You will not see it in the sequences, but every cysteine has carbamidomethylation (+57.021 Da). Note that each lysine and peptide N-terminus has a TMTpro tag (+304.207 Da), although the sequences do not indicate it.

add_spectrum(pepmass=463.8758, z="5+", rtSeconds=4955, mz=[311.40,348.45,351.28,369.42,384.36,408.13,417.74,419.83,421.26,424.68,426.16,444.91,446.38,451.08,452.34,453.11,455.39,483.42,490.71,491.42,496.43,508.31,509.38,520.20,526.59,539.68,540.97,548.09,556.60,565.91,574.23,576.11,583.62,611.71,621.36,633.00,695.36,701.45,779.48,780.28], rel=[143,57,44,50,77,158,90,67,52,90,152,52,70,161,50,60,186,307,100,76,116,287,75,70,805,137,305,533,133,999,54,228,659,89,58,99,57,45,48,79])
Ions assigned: 508.31 (y2+) | 621.36 (y3+) | 311.40 (y3++) | 490.71 (y6++) | 526.59 (y7++) | 576.11 (y8++) | 611.71 (y9++) | 408.13 (y9+++) | 369.42 (b1++) | 426.16 (b2++) | 483.42 (b3++) | 548.09 (b4++) | 583.62 (b5++) | 633.00 (b6++) | 779.48 (b9++) | 565.91 (b10+++) | 451.08 (y10+++ or y1+) | 509.38 (y2+ M+1)
Possible peptides:
#1 KLDEAVAEAHLGK plus a sodium ion in place of a proton (+21.982 Da), site not determined, probability 90%

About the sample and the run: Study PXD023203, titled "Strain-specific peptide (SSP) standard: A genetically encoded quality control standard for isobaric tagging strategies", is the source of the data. The origin of the sample is Mus musculus. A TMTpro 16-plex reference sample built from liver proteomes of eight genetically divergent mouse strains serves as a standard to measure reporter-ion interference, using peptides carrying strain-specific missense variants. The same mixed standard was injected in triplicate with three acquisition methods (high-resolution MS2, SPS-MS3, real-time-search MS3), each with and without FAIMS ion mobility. The sample: material: liver; mixed channels: liver from 8 mouse strains (129S1/SvImJ, A/J, C57BL/6J, CAST/EiJ, NOD/ShiLtJ, NZO/HlLtJ, PWK/PhJ, WSB/EiJ). Proteolytic enzyme: trypsin. MS2 spectra: CID, acquired on Orbitrap Eclipse. Fragment tolerance: 0.5 m/z.